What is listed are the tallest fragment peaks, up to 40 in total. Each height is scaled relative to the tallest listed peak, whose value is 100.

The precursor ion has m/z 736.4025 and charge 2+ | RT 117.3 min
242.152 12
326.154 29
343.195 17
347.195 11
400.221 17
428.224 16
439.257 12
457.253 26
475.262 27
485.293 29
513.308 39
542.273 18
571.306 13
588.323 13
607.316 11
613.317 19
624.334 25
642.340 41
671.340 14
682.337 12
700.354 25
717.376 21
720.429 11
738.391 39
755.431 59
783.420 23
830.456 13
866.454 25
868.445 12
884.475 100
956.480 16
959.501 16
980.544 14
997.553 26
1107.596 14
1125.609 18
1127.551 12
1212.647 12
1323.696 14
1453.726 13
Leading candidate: TLQGLEIELQSQL
Est. probability: 0.50
Other possibilities: TIQGLEIELQSQL (0.50)
Precursor neutral mass: 1470.790 Da
Labelled peaks (first sequence): 343.195 b3 | 347.195 y3 | 400.221 b4 | 513.308 b5 | 571.306 y5-NH3 | 624.334 b6-H2O | 642.340 b6 | 700.354 y6-NH3 | 717.376 y6 | 738.391 b7-NH3 | 755.431 b7 | 830.456 y7 | 866.454 b8-H2O | 884.475 b8 | 959.501 y8 | 980.544 b9-NH3 | 997.553 b9 | 1107.596 b10-H2O | 1125.609 b10 | 1212.647 b11 | 1323.696 b12-NH3

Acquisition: organism=Homo sapiens. Sample details: material: esophageal biopsy. Proteins were subjected to digestion with trypsin. The data come from timsTOF Pro 2.